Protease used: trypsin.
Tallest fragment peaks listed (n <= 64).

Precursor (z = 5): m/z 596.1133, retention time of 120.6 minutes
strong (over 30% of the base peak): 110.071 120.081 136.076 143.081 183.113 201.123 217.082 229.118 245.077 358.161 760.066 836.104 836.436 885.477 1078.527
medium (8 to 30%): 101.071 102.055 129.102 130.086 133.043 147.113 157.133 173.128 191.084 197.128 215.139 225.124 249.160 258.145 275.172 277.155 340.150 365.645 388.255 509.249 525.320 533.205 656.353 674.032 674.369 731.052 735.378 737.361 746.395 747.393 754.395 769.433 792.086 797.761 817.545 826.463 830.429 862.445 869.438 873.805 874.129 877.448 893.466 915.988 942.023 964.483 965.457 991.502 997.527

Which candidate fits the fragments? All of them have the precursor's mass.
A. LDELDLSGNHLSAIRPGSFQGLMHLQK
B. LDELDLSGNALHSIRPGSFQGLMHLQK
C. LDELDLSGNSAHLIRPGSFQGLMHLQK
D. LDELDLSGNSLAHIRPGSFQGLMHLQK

It's A: LDELDLSGNHLSAIRPGSFQGLMHLQK.

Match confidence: 0.99
Fragment matches: 147.113 [y1] | 275.172 [y2] | 388.255 [y3] | 525.320 [y4] | 656.353 [y5] | 769.433 [y6] | 826.463 [y7] | 885.477 [y16++] | 942.023 [y17++] | 674.032 [y18+++] | 731.052 [y20+++] | 760.066 [y21+++] | 797.761 [y22+++] | 836.104 [y23+++] | 873.805 [y24+++] | 229.118 [b2] | 358.161 [b3] | 129.102 [y1-H2O] | 130.086 [y1-NH3] | 258.145 [y2-NH3] | 340.150 [b3-H2O] | 201.123 [a2] | 217.082 [internal DE-CO] | 245.077 [internal DE] | 101.071 [Imm-Q] | 102.055 [Imm-E] | 110.071 [Imm-H] | 120.081 [Imm-F] | 674.369 [y18+++ M+1] | 836.436 [y23+++ M+1]